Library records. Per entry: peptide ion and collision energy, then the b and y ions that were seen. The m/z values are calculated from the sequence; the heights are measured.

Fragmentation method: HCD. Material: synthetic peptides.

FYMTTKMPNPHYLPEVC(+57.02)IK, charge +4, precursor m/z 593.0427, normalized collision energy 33
m/z 147.113 (I=22) <y1>
m/z 260.197 (I=12) <y2>
m/z 311.139 (I=34) <b2>
m/z 373.199 (I=24) <y6²⁺>
m/z 420.228 (I=27) <y3>
m/z 519.296 (I=24) <y4>
m/z 579.802 (I=3) <y9²⁺>
m/z 628.329 (I=26) <y10²⁺>
m/z 643.330 (I=2) <y16³⁺>
m/z 648.339 (I=11) <y5>
m/z 687.011 (I=8) <y17³⁺>
m/z 733.877 (I=33) <y12²⁺>
m/z 745.391 (I=100) <y6>
m/z 756.344 (I=8) <b12²⁺>
m/z 799.397 (I=27) <y13²⁺>
m/z 858.475 (I=27) <y7>
m/z 863.444 (I=12) <y14²⁺>
m/z 903.410 (I=4) <b7>
m/z 913.968 (I=10) <y15²⁺>
m/z 964.492 (I=7) <y16²⁺>
m/z 1021.539 (I=28) <y8>
m/z 1114.506 (I=3) <b9>
m/z 1158.598 (I=3) <y9>
m/z 1255.650 (I=3) <y10>

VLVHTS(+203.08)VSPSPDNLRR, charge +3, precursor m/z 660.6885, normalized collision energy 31
m/z 175.119 (I=25) <y1>
m/z 213.160 (I=100) <b2>
m/z 279.677 (I=38) <y4²⁺>
m/z 312.228 (I=7) <b3>
m/z 385.717 (I=7) <y6²⁺>
m/z 449.287 (I=28) <b4>
m/z 477.759 (I=16) <y8²⁺>
m/z 521.275 (I=27) <y9²⁺>
m/z 550.335 (I=13) <b5>
m/z 558.347 (I=21) <y4>
m/z 570.810 (I=21) <y10²⁺>
m/z 715.865 (I=25) <y11²⁺>
m/z 766.389 (I=84) <y12²⁺>
m/z 834.919 (I=82) <y13²⁺>
m/z 840.446 (I=6) <b6>
m/z 884.453 (I=62) <y14²⁺>
m/z 1041.544 (I=6) <y9>

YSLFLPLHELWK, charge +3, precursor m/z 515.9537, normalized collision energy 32
m/z 147.113 (I=13) <y1>
m/z 251.103 (I=25) <b2>
m/z 333.192 (I=9) <y2>
m/z 356.692 (I=7) <y5²⁺>
m/z 413.235 (I=2) <y6²⁺>
m/z 446.276 (I=6) <y3>
m/z 461.761 (I=83) <y7²⁺>
m/z 518.303 (I=27) <y8²⁺>
m/z 575.319 (I=10) <y4>
m/z 591.837 (I=7) <y9²⁺>
m/z 648.379 (I=5) <y10²⁺>
m/z 691.895 (I=6) <y11²⁺>
m/z 712.378 (I=27) <y5>
m/z 825.462 (I=10) <y6>
m/z 922.515 (I=100) <y7>
m/z 1035.599 (I=17) <y8>
m/z 1182.667 (I=8) <y9>

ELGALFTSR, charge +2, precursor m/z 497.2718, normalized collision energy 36
m/z 175.119 (I=15) <y1>
m/z 243.134 (I=6) <b2>
m/z 262.151 (I=10) <y2>
m/z 300.155 (I=6) <b3>
m/z 363.199 (I=37) <y3>
m/z 371.193 (I=2) <b4>
m/z 510.267 (I=96) <y4>
m/z 623.351 (I=62) <y5>
m/z 694.388 (I=14) <y6>
m/z 751.410 (I=100) <y7>
m/z 864.494 (I=3) <y8>

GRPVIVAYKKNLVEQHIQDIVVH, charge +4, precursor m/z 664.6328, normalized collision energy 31
m/z 156.077 (I=100) <y1>
m/z 214.130 (I=7) <b2>
m/z 255.145 (I=22) <y2>
m/z 311.705 (I=2) <b6²⁺>
m/z 347.224 (I=2) <b7²⁺>
m/z 354.214 (I=4) <y3>
m/z 410.251 (I=2) <b4>
m/z 412.237 (I=1) <y7²⁺>
m/z 467.298 (I=4) <y4>
m/z 480.767 (I=5) <y8²⁺>
m/z 523.335 (I=8) <b5>
m/z 544.796 (I=3) <y9²⁺>
m/z 556.851 (I=9) <b10²⁺>
m/z 557.977 (I=5) <y14³⁺>
m/z 566.002 (I=1) <b15³⁺>
m/z 582.325 (I=4) <y5>
m/z 600.676 (I=3) <y15³⁺>
m/z 609.317 (I=2) <y10²⁺>
m/z 611.688 (I=17) <b16³⁺>
m/z 613.872 (I=4) <b11²⁺>
m/z 622.404 (I=7) <b6>
m/z 649.383 (I=8) <b17³⁺>
m/z 655.030 (I=2) <y16³⁺>
m/z 658.852 (I=4) <y11²⁺>
m/z 670.414 (I=5) <b12²⁺>
m/z 678.709 (I=1) <y17³⁺>
m/z 692.069 (I=6) <b18³⁺>
m/z 710.383 (I=10) <y6>
m/z 715.394 (I=4) <y12²⁺>
m/z 719.948 (I=5) <b13²⁺>
m/z 730.411 (I=33) <b19³⁺>
m/z 768.106 (I=18) <b20³⁺>
m/z 772.415 (I=9) <y13²⁺>
m/z 784.470 (I=6) <b14²⁺>
m/z 801.129 (I=13) <b21³⁺>
m/z 814.800 (I=2) <y21³⁺>
m/z 823.467 (I=7) <y7>
m/z 834.151 (I=4) <b22³⁺>
m/z 836.462 (I=6) <y14²⁺>
m/z 848.499 (I=7) <b15²⁺>
m/z 856.504 (I=12) <b8>
m/z 900.510 (I=1) <y15²⁺>
m/z 917.028 (I=5) <b16²⁺>
m/z 960.526 (I=2) <y8>
m/z 973.570 (I=2) <b17²⁺>
m/z 984.599 (I=7) <b9>
m/z 1095.113 (I=2) <b19²⁺>
m/z 1201.189 (I=1) <b21²⁺>

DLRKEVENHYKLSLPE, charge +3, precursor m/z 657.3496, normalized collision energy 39
m/z 148.060 (I=5) <y1>
m/z 229.118 (I=2) <b2>
m/z 245.113 (I=100) <y2>
m/z 358.197 (I=1) <y3>
m/z 385.219 (I=4) <b3>
m/z 513.314 (I=2) <b4>
m/z 561.289 (I=17) <b9²⁺>
m/z 642.357 (I=4) <b5>
m/z 642.820 (I=11) <b10²⁺>
m/z 706.868 (I=5) <b11²⁺>
m/z 741.425 (I=3) <b6>
m/z 763.410 (I=3) <b12²⁺>
m/z 806.926 (I=3) <b13²⁺>
m/z 849.472 (I=1) <y7>
m/z 863.468 (I=2) <b14²⁺>
m/z 870.468 (I=4) <b7>
m/z 871.465 (I=1) <y14²⁺>
m/z 984.511 (I=4) <b8>
m/z 1121.570 (I=3) <b9>
m/z 1284.633 (I=2) <b10>

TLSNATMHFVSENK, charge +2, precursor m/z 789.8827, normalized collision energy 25
m/z 147.113 (I=6) <y1>
m/z 215.139 (I=22) <b2>
m/z 261.156 (I=27) <y2>
m/z 302.171 (I=4) <b3>
m/z 390.198 (I=4) <y3>
m/z 416.214 (I=2) <b4>
m/z 477.230 (I=32) <y4>
m/z 487.251 (I=9) <b5>
m/z 546.761 (I=2) <y9²⁺>
m/z 576.299 (I=10) <y5>
m/z 582.279 (I=5) <y10²⁺>
m/z 588.299 (I=3) <b6>
m/z 639.301 (I=17) <y11²⁺>
m/z 682.817 (I=100) <y12²⁺>
m/z 716.830 (I=2) <b13²⁺>
m/z 719.339 (I=2) <b7>
m/z 723.367 (I=15) <y6>
m/z 739.359 (I=9) <y13²⁺>
m/z 856.398 (I=9) <b8>
m/z 860.426 (I=24) <y7>
m/z 991.467 (I=18) <y8>
m/z 1003.467 (I=11) <b9>
m/z 1092.514 (I=31) <y9>
m/z 1102.535 (I=27) <b10>
m/z 1163.551 (I=12) <y10>
m/z 1189.567 (I=3) <b11>
m/z 1277.594 (I=10) <y11>
m/z 1318.610 (I=18) <b12>
m/z 1364.626 (I=28) <y12>
m/z 1432.653 (I=5) <b13>

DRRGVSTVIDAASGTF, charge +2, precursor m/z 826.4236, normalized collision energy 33
m/z 166.086 (I=5) <y1>
m/z 267.134 (I=6) <y2>
m/z 411.187 (I=1) <y4>
m/z 428.236 (I=2) <b3>
m/z 436.241 (I=3) <b8²⁺>
m/z 492.783 (I=14) <b9²⁺>
m/z 550.296 (I=100) <b10²⁺>
m/z 553.262 (I=2) <y6>
m/z 585.815 (I=8) <b11²⁺>
m/z 621.333 (I=7) <b12²⁺>
m/z 664.849 (I=4) <b13²⁺>
m/z 693.360 (I=5) <b14²⁺>
m/z 743.884 (I=5) <b15²⁺>
m/z 768.910 (I=23) <y15²⁺>
m/z 1099.585 (I=2) <b10>

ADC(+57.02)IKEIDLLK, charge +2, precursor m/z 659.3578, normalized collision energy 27
m/z 147.113 (I=80) <y1>
m/z 260.197 (I=60) <y2>
m/z 347.102 (I=60) <b3>
m/z 373.281 (I=60) <y3>
m/z 488.308 (I=20) <y4>
m/z 566.326 (I=100) <y9²⁺>
m/z 730.435 (I=40) <y6>
m/z 858.529 (I=60) <y7>
m/z 945.435 (I=60) <b8>
m/z 1058.519 (I=60) <b9>
m/z 1171.603 (I=40) <b10>

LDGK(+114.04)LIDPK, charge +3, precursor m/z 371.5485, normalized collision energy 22
m/z 147.113 (I=4) <y1>
m/z 229.118 (I=15) <b2>
m/z 244.166 (I=100) <y2>
m/z 264.642 (I=3) <b4²⁺>
m/z 321.184 (I=2) <b5²⁺>
m/z 359.193 (I=8) <y3>
m/z 414.253 (I=3) <y6²⁺>
m/z 435.240 (I=3) <b7²⁺>
m/z 442.764 (I=4) <y7²⁺>
m/z 472.277 (I=11) <y4>
m/z 500.277 (I=6) <y8²⁺>
m/z 528.278 (I=8) <b4>
m/z 585.361 (I=11) <y5>
m/z 641.362 (I=17) <b5>

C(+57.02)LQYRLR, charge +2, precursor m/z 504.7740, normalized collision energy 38
m/z 175.119 (I=100) <y1>
m/z 274.122 (I=31) <b2>
m/z 288.203 (I=20) <y2>
m/z 304.187 (I=4) <y4²⁺>
m/z 368.217 (I=7) <y5²⁺>
m/z 402.181 (I=14) <b3>
m/z 424.759 (I=12) <y6²⁺>
m/z 444.304 (I=3) <y3>
m/z 607.367 (I=9) <y4>
m/z 721.345 (I=26) <b5>
m/z 735.426 (I=15) <y5>
m/z 834.429 (I=6) <b6>
m/z 848.510 (I=5) <y6>